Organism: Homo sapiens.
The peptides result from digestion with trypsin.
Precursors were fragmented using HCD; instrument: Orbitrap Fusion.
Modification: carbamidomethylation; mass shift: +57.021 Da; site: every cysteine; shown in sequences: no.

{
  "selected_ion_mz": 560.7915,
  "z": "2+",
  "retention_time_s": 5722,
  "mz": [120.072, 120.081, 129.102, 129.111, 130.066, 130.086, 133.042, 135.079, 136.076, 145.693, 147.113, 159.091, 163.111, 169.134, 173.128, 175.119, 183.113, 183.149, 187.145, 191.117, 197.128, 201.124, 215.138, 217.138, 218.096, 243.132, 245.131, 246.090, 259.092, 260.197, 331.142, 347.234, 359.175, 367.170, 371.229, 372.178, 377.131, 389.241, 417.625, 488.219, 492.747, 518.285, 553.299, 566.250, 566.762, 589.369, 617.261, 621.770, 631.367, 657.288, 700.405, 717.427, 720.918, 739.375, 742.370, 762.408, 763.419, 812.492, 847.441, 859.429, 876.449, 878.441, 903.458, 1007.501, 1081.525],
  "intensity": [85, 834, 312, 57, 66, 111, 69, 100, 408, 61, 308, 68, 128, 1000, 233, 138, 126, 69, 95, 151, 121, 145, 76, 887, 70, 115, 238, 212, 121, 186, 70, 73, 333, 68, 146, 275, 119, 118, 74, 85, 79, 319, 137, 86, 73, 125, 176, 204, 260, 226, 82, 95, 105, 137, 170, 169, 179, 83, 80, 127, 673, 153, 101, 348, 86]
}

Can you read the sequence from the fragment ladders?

With a charge of 2+, the precursor at m/z 560.7915 amounts to 1119.568 Da as a neutral molecule.

With water plus a proton (19.018) as the starting point, the y ladder from the C-terminus reads:
y1 147.113: +128.095 = K
y2 260.197: +113.084 = L/I
y3 389.241: +129.044 = E
y4 518.285: +129.044 = E
y5 631.367: +113.082 = L/I
y6 762.408: +131.041 = M
y7 876.449: +114.041 = N
y8 1007.501: +131.052 = M
MH+ - last y ion: 113.07 = L/I

b ladder, starting at 1.007 for a proton, read from the N-terminus:
b2 245.131: +244.124 = a gap that could be F + P, or L/I + M
b3 359.175: +114.044 = N

Spectrum assigned to IMNMIEEIK (calc. 1119.567 Da). The ladders do not distinguish L from I.

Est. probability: 0.99
Fragment assignments: 129.102 (y1-H2O), 130.086 (y1-NH3), 147.113 (y1), 217.138 (a2), 245.131 (b2), 260.197 (y2), 359.175 (b3), 371.229 (y3-H2O), 372.178 (int. IEE), 377.131 (int. MNM), 389.241 (y3), 488.219 (int. NMIE), 518.285 (y4), 631.367 (y5), 762.408 (y6), 859.429 (y7-NH3), 876.449 (y7), 1007.501 (y8)